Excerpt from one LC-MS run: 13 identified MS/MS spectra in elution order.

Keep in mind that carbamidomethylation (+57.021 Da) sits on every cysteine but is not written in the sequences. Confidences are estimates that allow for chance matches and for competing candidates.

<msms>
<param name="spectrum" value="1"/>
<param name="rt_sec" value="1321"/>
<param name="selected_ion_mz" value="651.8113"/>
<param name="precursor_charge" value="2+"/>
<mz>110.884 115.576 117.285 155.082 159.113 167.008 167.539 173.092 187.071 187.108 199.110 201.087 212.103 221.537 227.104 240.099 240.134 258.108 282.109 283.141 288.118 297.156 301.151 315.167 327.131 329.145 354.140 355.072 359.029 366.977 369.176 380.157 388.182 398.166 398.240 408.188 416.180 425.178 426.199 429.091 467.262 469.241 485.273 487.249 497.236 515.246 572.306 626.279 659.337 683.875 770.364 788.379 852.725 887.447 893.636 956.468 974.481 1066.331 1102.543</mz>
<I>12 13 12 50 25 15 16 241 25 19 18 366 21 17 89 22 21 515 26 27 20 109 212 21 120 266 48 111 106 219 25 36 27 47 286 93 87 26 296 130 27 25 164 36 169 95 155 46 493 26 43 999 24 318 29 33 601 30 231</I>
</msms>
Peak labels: y4 (398.240), y5 +S (485.273), y6 +S (572.306), y7 +S (659.337), y8 +E (788.379), y9 +V (887.447), y10 +S (974.481), y12 +GA (1102.543), b2 +AE (201.087), b3 +G (258.108), b4 +A (329.145), b5 +S (416.180), b6 +V (515.246), y5-H2O (467.262), y8-H2O (770.364), y10-H2O (956.468), b3-H2O (240.099), b5-H2O (398.166), b6-H2O (497.236), b7-H2O (626.279), a2 (173.092), a4 (301.151), a5 (388.182), a6 (487.249), int. PG (155.082), int. SV-CO (159.113), int. EG (187.071), int. SV (187.108), int. GASV (315.167)
Top hit: AEGASVESSSPGPK (very high)
Chemical formula: C53H87N15O23
Species: Homo sapiens
Measured neutral mass: 1301.608 Da

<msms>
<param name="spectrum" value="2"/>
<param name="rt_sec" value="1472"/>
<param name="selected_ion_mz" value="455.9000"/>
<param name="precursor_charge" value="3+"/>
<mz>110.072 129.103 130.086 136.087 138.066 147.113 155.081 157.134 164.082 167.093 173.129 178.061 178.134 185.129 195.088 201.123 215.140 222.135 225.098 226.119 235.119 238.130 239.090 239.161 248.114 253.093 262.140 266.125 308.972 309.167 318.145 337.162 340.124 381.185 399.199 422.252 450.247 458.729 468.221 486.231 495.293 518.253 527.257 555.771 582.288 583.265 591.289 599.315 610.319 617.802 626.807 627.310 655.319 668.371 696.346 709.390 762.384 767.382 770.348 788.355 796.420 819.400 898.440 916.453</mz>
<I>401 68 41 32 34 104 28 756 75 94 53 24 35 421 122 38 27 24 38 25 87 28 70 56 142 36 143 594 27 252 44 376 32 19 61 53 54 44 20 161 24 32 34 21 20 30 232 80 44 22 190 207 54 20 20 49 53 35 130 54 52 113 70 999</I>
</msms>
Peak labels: y1 +K (147.113), y2 +D (262.140), y3 +H (399.199), y4 +S (486.231), y5 +I (599.315), y6 +Y (762.384), y7 +G (819.400), y8 +P (916.453), y8++ (458.729), y9++ +H (527.257), y10++ +G (555.771), y11++ +A (591.289), y12++ +A (626.807), b2 +LA (185.129), b5 +AGH (450.247), b8 +PGY (767.382), y1-H2O (129.103), y1-NH3 (130.086), y3-H2O (381.185), y4-H2O (468.221), y5-NH3 (582.288), y8-H2O (898.440), y9-H2O++ (518.253), y12-H2O++ (617.802), a2 (157.134), a5 (422.252), int. PG (155.081), int. GH-CO (167.093), int. IS-CO (173.129), int. GH (195.088), int. IS (201.123), int. SH (225.098), int. HP (235.119), int. HD (253.093), int. AGH (266.125), int. PGY (318.145), int. AAGH (337.162), int. SHD (340.124), int. PGYISH (655.319), immonium H (110.072), y12++ M+1 (627.310)
Top hit: LAAGHPGYISHDK (very high)
Chemical formula: C61H92N18O18
Species: Homo sapiens
Measured neutral mass: 1364.678 Da

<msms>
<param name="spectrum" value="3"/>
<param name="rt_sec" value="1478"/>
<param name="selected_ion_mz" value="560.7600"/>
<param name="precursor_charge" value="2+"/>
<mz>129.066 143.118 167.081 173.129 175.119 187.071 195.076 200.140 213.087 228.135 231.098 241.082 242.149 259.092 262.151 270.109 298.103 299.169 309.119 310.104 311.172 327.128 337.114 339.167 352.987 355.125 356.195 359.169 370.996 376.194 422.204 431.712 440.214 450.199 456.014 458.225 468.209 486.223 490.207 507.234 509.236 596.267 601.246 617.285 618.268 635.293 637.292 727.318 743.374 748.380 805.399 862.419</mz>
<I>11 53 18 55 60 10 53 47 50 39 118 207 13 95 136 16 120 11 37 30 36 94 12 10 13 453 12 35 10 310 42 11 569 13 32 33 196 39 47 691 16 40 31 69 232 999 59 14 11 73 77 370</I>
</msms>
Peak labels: y1 +R (175.119), y2 +S (262.151), y3 +N (376.194), y4 +M (507.234), y5 +Q (635.293), y6 +I (748.380), y7 +G (805.399), y8 +G (862.419), y8++ (431.712), b2 +EE (259.092), b5 +GGI (486.223), y3-NH3 (359.169), y4-NH3 (490.207), y5-H2O (617.285), y5-NH3 (618.268), b2-H2O (241.082), b3-H2O (298.103), b4-H2O (355.125), b5-H2O (468.209), b6-H2O (596.267), a2 (231.098), a5 (458.225), int. EG (187.071), int. GGI (228.135), int. IQ (242.149), int. GIQ (299.169), int. GGIQ (356.195)
Top hit: EEGGIQMNSR (high)
Chemical formula: C43H73N15O18S
Species: Homo sapiens
Measured neutral mass: 1119.505 Da

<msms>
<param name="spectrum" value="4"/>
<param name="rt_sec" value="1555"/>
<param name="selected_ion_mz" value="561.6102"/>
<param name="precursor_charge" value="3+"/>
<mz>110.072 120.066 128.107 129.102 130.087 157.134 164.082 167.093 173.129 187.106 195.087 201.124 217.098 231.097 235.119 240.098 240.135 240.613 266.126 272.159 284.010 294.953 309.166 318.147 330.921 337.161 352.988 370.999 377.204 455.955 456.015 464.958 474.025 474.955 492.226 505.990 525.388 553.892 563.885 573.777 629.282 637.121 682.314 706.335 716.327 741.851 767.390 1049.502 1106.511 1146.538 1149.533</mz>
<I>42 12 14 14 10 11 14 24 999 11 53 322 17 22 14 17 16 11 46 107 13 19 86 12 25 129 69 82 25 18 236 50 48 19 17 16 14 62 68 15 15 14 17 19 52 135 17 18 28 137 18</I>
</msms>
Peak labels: y1 +T (120.066), y3 +KE (377.204), y4 +D (492.226), y5 +H (629.282), y6 +S (716.327), y9 +GYI (1049.502), y10 +P (1146.538), y10++ (573.777), y13++ +AGH (706.335), y14++ +A (741.851), b2 +SL (201.124), b3 +A (272.159), y2-H2O (231.097), a2 (173.129), int. GH-CO (167.093), int. GH (195.087), int. HP (235.119), int. AGH (266.126), int. PGY (318.147), int. AAGH (337.161), immonium H (110.072)
Top hit: SLAAGHPGYISHDKET (very high)
Chemical formula: C73H111N21O25
Species: Homo sapiens
Measured neutral mass: 1681.809 Da

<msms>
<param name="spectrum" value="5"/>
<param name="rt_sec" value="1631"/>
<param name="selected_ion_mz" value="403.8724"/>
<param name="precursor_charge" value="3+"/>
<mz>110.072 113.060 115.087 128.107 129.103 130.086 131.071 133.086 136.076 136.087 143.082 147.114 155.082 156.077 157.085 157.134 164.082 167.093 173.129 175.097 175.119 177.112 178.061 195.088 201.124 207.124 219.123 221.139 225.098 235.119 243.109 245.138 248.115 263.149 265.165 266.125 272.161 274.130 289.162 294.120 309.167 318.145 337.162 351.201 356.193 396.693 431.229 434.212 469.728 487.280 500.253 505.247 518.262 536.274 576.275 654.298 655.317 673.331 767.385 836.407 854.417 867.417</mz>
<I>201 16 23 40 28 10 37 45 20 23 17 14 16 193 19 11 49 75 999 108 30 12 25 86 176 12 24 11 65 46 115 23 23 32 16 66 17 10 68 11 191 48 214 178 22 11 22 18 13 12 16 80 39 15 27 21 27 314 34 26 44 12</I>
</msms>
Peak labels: y1 +H (156.077), y2 +S (243.109), y3 +I (356.193), y5 +GY (576.275), y6 +P (673.331), y8 +GH (867.417), y8++ (434.212), y9++ +A (469.728), y10++ +A (505.247), b2 +SL (201.124), b3 +A (272.161), b9 (854.417), y2-H2O (225.098), y6-H2O (655.317), y7-H2O++ (396.693), b9-H2O (836.407), a2 (173.129), int. AA-CO (115.087), int. AA (143.082), int. PG (155.082), int. GH-CO (167.093), int. GH (195.088), int. HP-CO (207.124), int. HP (235.119), int. AGH (266.125), int. PGY (318.145), int. AAGH (337.162), int. PGYI (431.229), int. PGYIS (518.262), immonium H (110.072), immonium Y (136.076)
Top hit: SLAAGHPGYISH (very high)
Chemical formula: C54H80N16O16
Species: Homo sapiens
Measured neutral mass: 1208.595 Da

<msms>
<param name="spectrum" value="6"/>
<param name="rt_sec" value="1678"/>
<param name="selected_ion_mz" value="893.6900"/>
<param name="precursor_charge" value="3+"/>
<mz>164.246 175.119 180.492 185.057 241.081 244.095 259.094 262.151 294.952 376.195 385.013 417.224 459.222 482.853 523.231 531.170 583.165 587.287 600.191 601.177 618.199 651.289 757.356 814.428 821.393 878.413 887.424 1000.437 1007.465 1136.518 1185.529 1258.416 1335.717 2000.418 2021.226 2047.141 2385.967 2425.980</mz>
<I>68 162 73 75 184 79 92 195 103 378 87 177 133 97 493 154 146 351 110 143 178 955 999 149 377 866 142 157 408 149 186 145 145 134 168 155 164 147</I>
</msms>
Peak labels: y1 +R (175.119), y2 +S (262.151), y3 +N (376.195), y4 +M[+15.9949] (523.231), y5 +Q (651.289), y7 +GI (821.393), y8 +G (878.413), y9 +E (1007.465), y10 +E (1136.518), b5 (531.170), b6 +S (618.199), y5-CH4SO (587.287), b6-H2O (600.191), b6-NH3 (601.177), int. EE-H2O (241.081), int. NE (244.095), int. EE (259.094)
Top hit: DGNEDSPGQGEQAEEEEGGIQM[+15.9949]NSR (high)
Chemical formula: C102H159N33O50S
Species: Homo sapiens
Measured neutral mass: 2678.048 Da

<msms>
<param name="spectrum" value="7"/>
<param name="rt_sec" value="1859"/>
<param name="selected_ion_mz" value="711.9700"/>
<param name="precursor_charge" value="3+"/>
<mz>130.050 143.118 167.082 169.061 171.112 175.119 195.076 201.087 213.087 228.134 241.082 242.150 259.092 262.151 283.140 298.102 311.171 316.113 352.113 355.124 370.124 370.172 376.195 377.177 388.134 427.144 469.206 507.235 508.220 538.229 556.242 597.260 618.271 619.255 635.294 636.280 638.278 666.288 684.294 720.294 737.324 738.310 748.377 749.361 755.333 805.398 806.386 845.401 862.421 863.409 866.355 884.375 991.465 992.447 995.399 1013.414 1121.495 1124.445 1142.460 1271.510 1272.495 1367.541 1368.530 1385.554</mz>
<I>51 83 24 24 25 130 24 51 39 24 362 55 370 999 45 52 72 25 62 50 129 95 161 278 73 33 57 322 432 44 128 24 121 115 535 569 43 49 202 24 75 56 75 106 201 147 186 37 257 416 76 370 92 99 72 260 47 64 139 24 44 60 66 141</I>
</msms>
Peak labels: y1 +R (175.119), y2 +S (262.151), y3 +N[+0.9840] (377.177), y4 +M (508.220), y5 +Q (636.280), y6 +I (749.361), y7 +G (806.386), y8 +G (863.409), y9 +E (992.447), y10 +E (1121.495), b4 (370.172), b6 +GE (556.242), b7 +Q (684.294), b8 +A (755.333), b9 +E (884.375), b10 +E (1013.414), b11 +E (1142.460), b12 +E (1271.510), b14 +GG (1385.554), y5-H2O (618.271), y5-NH3 (619.255), y8-H2O (845.401), b2-H2O (167.082), b6-H2O (538.229), b7-H2O (666.288), b8-H2O (737.324), b8-NH3 (738.310), b9-H2O (866.355), b10-H2O (995.399), b11-H2O (1124.445), b14-H2O (1367.541), b14-NH3 (1368.530), int. GI-CO (143.118), int. GI (171.112), int. AE (201.087), int. GGI (228.134), int. EE-H2O (241.082), int. IQ (242.150), int. EE (259.092), int. PGQ (283.140), int. EEG-H2O (298.102), int. EEG (316.113), int. EEE-H2O (370.124), int. EEE (388.134), int. PGQGE (469.206), int. PGQGEQ (597.260)
Top hit: SPGQGEQAEEEEGGIQMN[+0.9840]SR (high)
Chemical formula: C83H132N26O38S
Species: Homo sapiens
Measured neutral mass: 2132.888 Da

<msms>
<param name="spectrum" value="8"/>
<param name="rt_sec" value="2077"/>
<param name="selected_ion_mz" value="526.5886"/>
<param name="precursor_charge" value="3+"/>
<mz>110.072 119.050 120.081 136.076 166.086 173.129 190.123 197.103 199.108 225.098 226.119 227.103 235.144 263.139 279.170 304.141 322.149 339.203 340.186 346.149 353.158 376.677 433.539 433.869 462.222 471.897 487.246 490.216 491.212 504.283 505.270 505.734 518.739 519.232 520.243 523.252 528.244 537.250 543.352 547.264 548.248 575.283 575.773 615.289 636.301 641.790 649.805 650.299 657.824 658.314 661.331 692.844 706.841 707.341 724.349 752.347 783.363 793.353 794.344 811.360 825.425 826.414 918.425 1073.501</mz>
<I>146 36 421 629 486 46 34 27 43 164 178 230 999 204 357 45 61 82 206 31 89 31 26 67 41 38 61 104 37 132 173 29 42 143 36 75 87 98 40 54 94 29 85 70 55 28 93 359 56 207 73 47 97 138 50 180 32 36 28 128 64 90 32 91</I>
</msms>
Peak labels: y1 +F (166.086), y2 +L (279.170), y4 +PQ[+0.9840] (505.270), y7 +PSH (826.414), y11++ (658.314), b2 +YV (263.139), b5 +SHQ (615.289), b6 +H (752.347), b6++ (376.677), b9 +PSH (1073.501), b9++ (537.250), b11++ +PQ[+0.9840] (650.299), b12++ +L (706.841), y11-NH3++ (649.805), b8-H2O (918.425), b9-H2O++ (528.244), b11-NH3++ (641.790), a2 (235.144), a6 (724.349), int. SH-CO (197.103), int. PQ[+0.9840]-CO (199.108), int. SH (225.098), int. PQ[+0.9840] (227.103), int. HPS-H2O (304.141), int. HPS (322.149), int. PQ[+0.9840]L (340.186), int. SHQ (353.158), int. SHQH (490.216), int. PSHPQ[+0.9840] (548.248), int. PSHPQ[+0.9840]L (661.331), immonium H (110.072), immonium F (120.081), immonium Y (136.076), b12++ M+1 (707.341)
Top hit: YVSHQHPSHPQ[+0.9840]LF (very high)
Chemical formula: C73H100N20O20
Species: Homo sapiens
Measured neutral mass: 1576.744 Da

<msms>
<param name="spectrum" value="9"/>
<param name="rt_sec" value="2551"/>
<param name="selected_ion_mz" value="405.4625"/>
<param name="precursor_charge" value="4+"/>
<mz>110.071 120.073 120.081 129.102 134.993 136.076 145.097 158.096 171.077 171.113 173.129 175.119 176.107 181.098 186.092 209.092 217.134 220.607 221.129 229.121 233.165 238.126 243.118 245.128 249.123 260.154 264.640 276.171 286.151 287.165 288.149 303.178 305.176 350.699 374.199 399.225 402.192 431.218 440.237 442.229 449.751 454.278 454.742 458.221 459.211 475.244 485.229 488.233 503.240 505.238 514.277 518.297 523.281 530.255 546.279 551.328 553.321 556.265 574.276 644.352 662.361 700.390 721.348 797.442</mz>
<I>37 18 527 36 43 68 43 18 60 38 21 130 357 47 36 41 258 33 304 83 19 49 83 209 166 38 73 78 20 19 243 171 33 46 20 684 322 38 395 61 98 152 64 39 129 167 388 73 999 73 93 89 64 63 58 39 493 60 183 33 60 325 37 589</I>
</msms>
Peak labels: y1 +R (175.119), y2 +Q (303.178), y3 +H (440.237), y4 +L (553.321), y5 +F (700.390), y5++ (350.699), y6 +P (797.442), y6++ (399.225), y7++ +T (449.751), y8++ +F (523.281), b2 +RM (288.149), b3 +N (402.192), b4 +T (503.240), b5 +A (574.276), b6 +F (721.348), y2-NH3 (286.151), y8-H2O++ (514.277), b4-H2O (485.229), b4-H2O++ (243.118), b5-H2O (556.265), a2 (260.154), a3 (374.199), a4 (475.244), a5 (546.279), int. PF-CO (217.134), int. FT-CO (221.129), int. PF (245.128), int. FT (249.123), immonium H (110.071), immonium F (120.081)
Top hit: RMNTAFTPFLHQR (very high)
Chemical formula: C72H111N23O18S
Species: Homo sapiens
Measured neutral mass: 1617.821 Da

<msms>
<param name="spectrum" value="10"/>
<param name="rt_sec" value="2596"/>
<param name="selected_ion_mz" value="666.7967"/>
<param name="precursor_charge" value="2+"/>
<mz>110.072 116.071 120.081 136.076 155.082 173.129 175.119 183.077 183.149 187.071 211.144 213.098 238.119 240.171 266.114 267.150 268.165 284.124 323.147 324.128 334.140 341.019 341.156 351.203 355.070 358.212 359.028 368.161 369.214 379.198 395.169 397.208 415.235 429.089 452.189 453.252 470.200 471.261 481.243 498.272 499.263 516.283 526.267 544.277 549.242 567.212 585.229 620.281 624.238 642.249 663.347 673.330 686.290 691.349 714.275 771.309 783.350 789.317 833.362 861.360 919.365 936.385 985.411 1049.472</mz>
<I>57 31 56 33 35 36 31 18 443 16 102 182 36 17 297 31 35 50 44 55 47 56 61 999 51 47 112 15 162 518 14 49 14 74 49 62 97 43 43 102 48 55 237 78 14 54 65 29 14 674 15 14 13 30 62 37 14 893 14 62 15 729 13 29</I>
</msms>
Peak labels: y2 +HG (213.098), y3 +Q (341.156), y4 +E (470.200), y5 +D (585.229), y6 +G (642.249), y7 +F (789.317), y8 +F (936.385), y9 +I (1049.472), b2 +EG (187.071), b3 +P (284.124), b4 +I (397.208), b5 +F (544.277), b6 +F (691.349), y3-H2O (323.147), y3-NH3 (324.128), y4-H2O (452.189), y5-H2O (567.212), y6-H2O (624.238), y7-H2O (771.309), y8-NH3 (919.365), b3-H2O (266.114), b4-H2O (379.198), b5-H2O (526.267), b6-H2O (673.330), b11-H2O++ (620.281), a4 (369.214), a5 (516.283), a6 (663.347), int. GP (155.082), int. PI-CO (183.149), int. PI (211.144), int. GPI (268.165), int. PIF (358.212), int. EQH (395.169), int. GPIF (415.235), immonium H (110.072), immonium F (120.081)
Top hit: EGPIFFGDEQHG (very high)
Chemical formula: C60H81N15O20
Species: Homo sapiens
Measured neutral mass: 1331.579 Da

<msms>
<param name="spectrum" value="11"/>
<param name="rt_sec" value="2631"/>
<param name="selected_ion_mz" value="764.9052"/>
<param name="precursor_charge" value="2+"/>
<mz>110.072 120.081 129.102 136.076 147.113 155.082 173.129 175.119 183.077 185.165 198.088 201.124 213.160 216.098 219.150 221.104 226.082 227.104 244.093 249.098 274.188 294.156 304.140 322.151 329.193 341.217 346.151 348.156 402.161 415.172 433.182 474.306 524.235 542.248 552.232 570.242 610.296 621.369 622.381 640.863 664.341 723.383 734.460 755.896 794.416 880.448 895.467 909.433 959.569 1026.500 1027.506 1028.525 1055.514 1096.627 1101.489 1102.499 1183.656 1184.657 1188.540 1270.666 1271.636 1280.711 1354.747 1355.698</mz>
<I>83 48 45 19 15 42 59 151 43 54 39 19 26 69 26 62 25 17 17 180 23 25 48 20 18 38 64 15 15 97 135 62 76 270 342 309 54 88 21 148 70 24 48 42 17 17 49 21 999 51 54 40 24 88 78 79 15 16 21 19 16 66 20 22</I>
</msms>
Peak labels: y1 +R (175.119), y2 +V (274.188), y4 +SI (474.306), y5 +F (621.369), y6 +L (734.460), y8 +PQ (959.569), y9 +H (1096.627), y10 +S (1183.656), y11 +P (1280.711), y11++ (640.863), b2 +[-17.0265]-QH (249.098), b3 +P (346.151), b4 +S (433.182), b5 +H (570.242), b9 (1055.514), b4-H2O (415.172), b5-H2O (552.232), a2 (221.104), a5 (542.248), a9 (1027.506), precursor-H2O++ (755.896), int. SI-CO (173.129), int. IV-CO (185.165), int. SI (201.124), int. IV (213.160), int. HPS-H2O (304.140), int. HPS (322.151), immonium H (110.072), immonium F (120.081), y10 M+1 (1184.657)
Top hit: [-17.0265]-QHPSHPQLFSIVR (very high)
Chemical formula: C70H105N21O18
Species: Homo sapiens
Measured neutral mass: 1527.796 Da

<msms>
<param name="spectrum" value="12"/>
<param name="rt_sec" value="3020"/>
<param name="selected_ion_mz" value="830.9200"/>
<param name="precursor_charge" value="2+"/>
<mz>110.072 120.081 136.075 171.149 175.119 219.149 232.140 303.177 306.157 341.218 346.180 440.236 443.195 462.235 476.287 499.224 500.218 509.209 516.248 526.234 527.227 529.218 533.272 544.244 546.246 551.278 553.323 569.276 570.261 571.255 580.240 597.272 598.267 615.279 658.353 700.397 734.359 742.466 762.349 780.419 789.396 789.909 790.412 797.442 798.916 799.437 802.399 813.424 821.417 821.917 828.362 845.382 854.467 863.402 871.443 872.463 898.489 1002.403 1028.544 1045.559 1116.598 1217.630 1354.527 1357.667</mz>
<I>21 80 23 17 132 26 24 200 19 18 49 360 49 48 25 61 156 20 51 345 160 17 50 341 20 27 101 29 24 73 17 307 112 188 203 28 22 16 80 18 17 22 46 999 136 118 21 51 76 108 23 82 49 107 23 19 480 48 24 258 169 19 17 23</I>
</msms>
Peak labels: y1 +R (175.119), y2 +Q (303.177), y3 +H (440.236), y4 +L (553.323), y5 +F (700.397), y6 +P (797.442), y7 +T (898.489), y8 +F (1045.559), y9 +A (1116.598), y6-NH3 (780.419), precursor-H2O++ (821.917), immonium H (110.072), immonium F (120.081)
Top hit: [+42.0106]-RMNTAFTPFLHQR (very high)
Chemical formula: C74H113N23O19S
Species: Homo sapiens
Measured neutral mass: 1659.825 Da

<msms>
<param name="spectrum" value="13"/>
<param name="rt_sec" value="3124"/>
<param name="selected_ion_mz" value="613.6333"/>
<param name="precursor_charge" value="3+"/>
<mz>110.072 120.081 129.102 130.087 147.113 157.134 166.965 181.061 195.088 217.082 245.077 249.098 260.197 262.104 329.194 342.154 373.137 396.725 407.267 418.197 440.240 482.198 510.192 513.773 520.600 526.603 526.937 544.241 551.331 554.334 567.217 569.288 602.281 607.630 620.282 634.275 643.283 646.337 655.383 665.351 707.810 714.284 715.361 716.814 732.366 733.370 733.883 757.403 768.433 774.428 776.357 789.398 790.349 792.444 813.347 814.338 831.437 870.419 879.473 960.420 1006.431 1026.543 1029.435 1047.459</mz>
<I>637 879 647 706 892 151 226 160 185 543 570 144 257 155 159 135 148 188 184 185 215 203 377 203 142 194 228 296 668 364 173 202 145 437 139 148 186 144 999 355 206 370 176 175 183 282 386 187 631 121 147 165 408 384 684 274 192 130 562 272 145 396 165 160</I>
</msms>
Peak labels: y1 +K (147.113), y2 +I (260.197), y3 +F (407.267), y4 +F (554.334), y5 +T (655.383), y6 +H (792.444), y6++ (396.725), y7 +S (879.473), y7++ (440.240), y8 +F (1026.543), y8++ (513.773), y11++ +GFV (665.351), y12++ +H (733.883), b2 +DE (245.077), b3 +Q (373.137), b4 +H (510.192), b5 +G (567.217), b6 +F (714.284), b7 +V (813.347), b8 +F (960.420), b9 +S (1047.459), b11++ +HT (643.283), b12++ +F (716.814), b13++ +F (790.349), y1-H2O (129.102), y1-NH3 (130.087), y6-H2O (774.428), y13-NH3++ (789.398), b9-H2O (1029.435), b11-H2O++ (634.275), b12-H2O++ (707.810), a2 (217.082), a4 (482.198), precursor-H2O+++ (607.630), int. HG (195.088), int. HGF (342.154), immonium H (110.072), immonium F (120.081)
Top hit: DEQHGFVFSHTFFIK (very high)
Chemical formula: C88H119N21O23
Species: Homo sapiens
Measured neutral mass: 1837.878 Da

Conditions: Source organism: Homo sapiens. Precursor fragmentation: HCD.